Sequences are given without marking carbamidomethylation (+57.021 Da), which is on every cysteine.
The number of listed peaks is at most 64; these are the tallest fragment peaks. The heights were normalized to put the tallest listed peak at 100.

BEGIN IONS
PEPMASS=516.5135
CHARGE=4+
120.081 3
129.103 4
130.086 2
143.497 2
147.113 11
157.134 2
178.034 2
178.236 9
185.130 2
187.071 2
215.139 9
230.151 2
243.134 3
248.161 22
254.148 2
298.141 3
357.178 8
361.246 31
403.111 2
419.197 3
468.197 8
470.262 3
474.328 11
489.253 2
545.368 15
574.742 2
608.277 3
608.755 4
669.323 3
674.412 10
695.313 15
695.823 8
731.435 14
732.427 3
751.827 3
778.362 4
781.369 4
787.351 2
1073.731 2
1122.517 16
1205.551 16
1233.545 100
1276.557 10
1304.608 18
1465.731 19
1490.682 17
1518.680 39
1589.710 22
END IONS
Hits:
1. LENLQPSDLGQVGEAIITK plus a calcium ion in place of two protons (+37.947 Da), site not determined (fairly high)
Precursor neutral mass: 2062.025 Da
Explained peaks:
y1+	147.11
y2+	248.16
y3+	361.25
y4+	474.33
y5+	545.37
y6+	674.41
y7+	731.44
y14+	1465.73
b2+	243.13
b3+	357.18
b4+	470.26
b11+	1233.55
b14+	1518.68
b15+	1589.71
y1-H2O+	129.10
y1-NH3+	130.09
y2-H2O+	230.15
a2+	215.14
a11+	1205.55
a14+	1490.68
AI-CO internal	157.13
AI internal	185.13
GE internal	187.07

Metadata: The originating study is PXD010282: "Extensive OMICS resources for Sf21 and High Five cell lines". Organisms in this study: Spodoptera frugiperda and Trichoplusia ni. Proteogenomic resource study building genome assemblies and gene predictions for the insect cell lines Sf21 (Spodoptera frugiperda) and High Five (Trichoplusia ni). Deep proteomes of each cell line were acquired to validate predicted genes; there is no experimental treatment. Experimental condition: strain: High Five; material: cells; extract: tryptic peptides, high pH reversed-phase prefractionated; method: MaxQuant Andromeda peak list, HCD FTMS. Proteins were subjected to digestion with trypsin. Where isotope peaks gave a fragment's charge, it was converted to its singly charged m/z.